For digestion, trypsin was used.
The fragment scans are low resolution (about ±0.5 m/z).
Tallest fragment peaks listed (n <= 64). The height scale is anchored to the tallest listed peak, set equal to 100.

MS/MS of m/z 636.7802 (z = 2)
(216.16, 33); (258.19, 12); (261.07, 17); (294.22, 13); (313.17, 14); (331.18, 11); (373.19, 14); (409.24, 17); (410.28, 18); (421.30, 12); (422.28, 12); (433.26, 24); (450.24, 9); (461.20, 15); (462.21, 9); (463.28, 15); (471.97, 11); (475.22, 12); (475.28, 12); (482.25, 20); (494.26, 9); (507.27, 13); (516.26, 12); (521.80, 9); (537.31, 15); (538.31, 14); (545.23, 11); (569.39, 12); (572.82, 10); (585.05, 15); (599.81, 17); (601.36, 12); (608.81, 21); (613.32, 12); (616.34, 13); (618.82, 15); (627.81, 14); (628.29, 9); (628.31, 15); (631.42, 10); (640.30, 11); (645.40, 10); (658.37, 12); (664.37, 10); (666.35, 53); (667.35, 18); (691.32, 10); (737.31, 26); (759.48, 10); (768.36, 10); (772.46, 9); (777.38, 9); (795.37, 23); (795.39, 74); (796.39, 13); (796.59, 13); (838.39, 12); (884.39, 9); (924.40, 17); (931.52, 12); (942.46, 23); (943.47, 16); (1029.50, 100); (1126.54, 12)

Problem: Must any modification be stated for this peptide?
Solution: Nope.

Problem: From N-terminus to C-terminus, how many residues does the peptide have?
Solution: Peptide length = 10 residues.

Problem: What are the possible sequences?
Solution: GWSFEEDFQK
Confidence: near certain

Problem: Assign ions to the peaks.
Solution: y3+ at 422.28; y4+ at 537.31; y5+ at 666.35; y6+ at 795.39; y7+ at 942.46; y7++ at 471.97; y8+ at 1029.50; b3+ at 331.18; b9+ at 1126.54; y2-NH3+ at 258.19; y6-H2O+ at 777.38; y7-H2O+ at 924.40; b3-H2O+ at 313.17; a2+ at 216.16; a4+ at 450.24; prec-H2O++ at 627.81; y5+ iso1 at 667.35; y6+ iso1 at 796.39; y7+ iso1 at 943.47